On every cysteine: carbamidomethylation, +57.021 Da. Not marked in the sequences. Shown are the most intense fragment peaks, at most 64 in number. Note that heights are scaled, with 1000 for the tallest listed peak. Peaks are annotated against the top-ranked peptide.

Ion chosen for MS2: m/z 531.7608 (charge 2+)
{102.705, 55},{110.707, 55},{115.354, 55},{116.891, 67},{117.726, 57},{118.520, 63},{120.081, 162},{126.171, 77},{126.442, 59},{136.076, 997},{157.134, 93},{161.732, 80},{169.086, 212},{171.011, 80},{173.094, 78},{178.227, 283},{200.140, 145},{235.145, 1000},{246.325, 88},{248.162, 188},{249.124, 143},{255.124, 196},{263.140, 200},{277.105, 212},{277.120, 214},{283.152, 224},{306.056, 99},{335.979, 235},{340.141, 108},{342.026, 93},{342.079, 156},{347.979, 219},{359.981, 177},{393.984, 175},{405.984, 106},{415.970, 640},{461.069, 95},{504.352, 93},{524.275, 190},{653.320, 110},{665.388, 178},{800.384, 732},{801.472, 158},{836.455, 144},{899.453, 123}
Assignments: y2 (248.162); y4 (524.275); y5 (653.320); y6 (800.384); y7 (899.453); b2 (263.140); a2 (235.145); int(FE-CO) (249.124); int(FE) (277.120); imm. F (120.081); imm. Y (136.076)
Peptide candidates: {"YVFEFETK": "very high, 99%"}
Calculated mass: 1061.5070 Da | Backbone bonds with an ion: 5 of 7 | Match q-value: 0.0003 | Protein: Dynein heavy chain, putative (PBANKA_0615700, A0A509AM44) | Protein positions: 4481-4488 | Species: Plasmodium berghei | Measured neutral mass: 1061.507 Da | Order taken from the database: F5-E6, T7-K8

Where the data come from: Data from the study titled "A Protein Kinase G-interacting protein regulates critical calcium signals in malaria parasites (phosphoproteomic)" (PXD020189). This sample is of Plasmodium berghei ANKA origin. Conditions of this sample: strain: ANKA. Digestion protease: trypsin. The data come from Orbitrap Fusion Lumos.